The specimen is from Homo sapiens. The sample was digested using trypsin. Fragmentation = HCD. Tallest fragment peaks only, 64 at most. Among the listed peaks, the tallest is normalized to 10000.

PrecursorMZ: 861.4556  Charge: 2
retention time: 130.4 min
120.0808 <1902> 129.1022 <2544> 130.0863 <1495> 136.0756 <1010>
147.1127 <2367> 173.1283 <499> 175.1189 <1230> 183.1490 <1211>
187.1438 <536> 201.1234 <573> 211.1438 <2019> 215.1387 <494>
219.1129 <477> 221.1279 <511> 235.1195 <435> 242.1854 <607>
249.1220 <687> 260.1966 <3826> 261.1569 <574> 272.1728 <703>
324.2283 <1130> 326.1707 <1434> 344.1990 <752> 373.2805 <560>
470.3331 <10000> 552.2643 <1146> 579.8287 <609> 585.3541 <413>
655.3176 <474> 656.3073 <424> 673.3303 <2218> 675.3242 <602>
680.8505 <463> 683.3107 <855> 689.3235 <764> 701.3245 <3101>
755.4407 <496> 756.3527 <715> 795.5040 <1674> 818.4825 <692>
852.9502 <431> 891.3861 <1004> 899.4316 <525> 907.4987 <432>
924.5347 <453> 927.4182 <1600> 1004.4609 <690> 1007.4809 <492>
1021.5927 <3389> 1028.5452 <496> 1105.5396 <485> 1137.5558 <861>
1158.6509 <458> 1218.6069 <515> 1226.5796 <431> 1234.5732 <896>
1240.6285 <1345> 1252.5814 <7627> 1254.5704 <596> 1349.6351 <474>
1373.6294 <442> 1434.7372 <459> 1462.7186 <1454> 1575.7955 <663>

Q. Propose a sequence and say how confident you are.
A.
* FTISDHPQ(deam)PIDPLLK | 99%

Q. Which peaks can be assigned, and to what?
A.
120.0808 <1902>[immonium F] 129.1022 <2544>[y1-H2O] 130.0863 <1495>[y1-NH3] 136.0756 <1010>[unknown]
147.1127 <2367>[y1] 173.1283 <499>[int(IS-CO)] 175.1189 <1230>[unknown] 183.1490 <1211>[int(PI-CO)]
187.1438 <536>[int(TI-CO)] 201.1234 <573>[int(IS)] 211.1438 <2019>[int(PI)] 215.1387 <494>[int(TI)]
219.1129 <477>[unknown] 221.1279 <511>[a2] 235.1195 <435>[int(HP)] 242.1854 <607>[y2-H2O]
249.1220 <687>[b2] 260.1966 <3826>[y2] 261.1569 <574>[unknown] 272.1728 <703>[unknown]
324.2283 <1130>[int(PLL)] 326.1707 <1434>[int(PID)] 344.1990 <752>[b3-H2O] 373.2805 <560>[y3]
470.3331 <10000>[y4] 552.2643 <1146>[int(PQ(deam)PID)] 579.8287 <609>[y10++] 585.3541 <413>[y5]
655.3176 <474>[unknown] 656.3073 <424>[unknown] 673.3303 <2218>[a6] 675.3242 <602>[b12++]
680.8505 <463>[unknown] 683.3107 <855>[b6-H2O] 689.3235 <764>[unknown] 701.3245 <3101>[b6]
755.4407 <496>[unknown] 756.3527 <715>[unknown] 795.5040 <1674>[y7] 818.4825 <692>[unknown]
852.9502 <431>[precursor-NH3++] 891.3861 <1004>[unknown] 899.4316 <525>[unknown] 907.4987 <432>[unknown]
924.5347 <453>[y8] 927.4182 <1600>[b8] 1004.4609 <690>[unknown] 1007.4809 <492>[unknown]
1021.5927 <3389>[y9] 1028.5452 <496>[unknown] 1105.5396 <485>[unknown] 1137.5558 <861>[b10]
1158.6509 <458>[y10] 1218.6069 <515>[unknown] 1226.5796 <431>[unknown] 1234.5732 <896>[b11-H2O]
1240.6285 <1345>[unknown] 1252.5814 <7627>[b11] 1254.5704 <596>[unknown] 1349.6351 <474>[b12]
1373.6294 <442>[unknown] 1434.7372 <459>[unknown] 1462.7186 <1454>[b13] 1575.7955 <663>[b14]

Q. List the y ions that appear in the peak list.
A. y1, y2, y3, y4, y5, y7, y8, y9 and y10.

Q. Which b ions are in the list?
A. b2, b6, b8, b10, b11, b12, b13 and b14.

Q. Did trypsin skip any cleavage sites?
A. None present.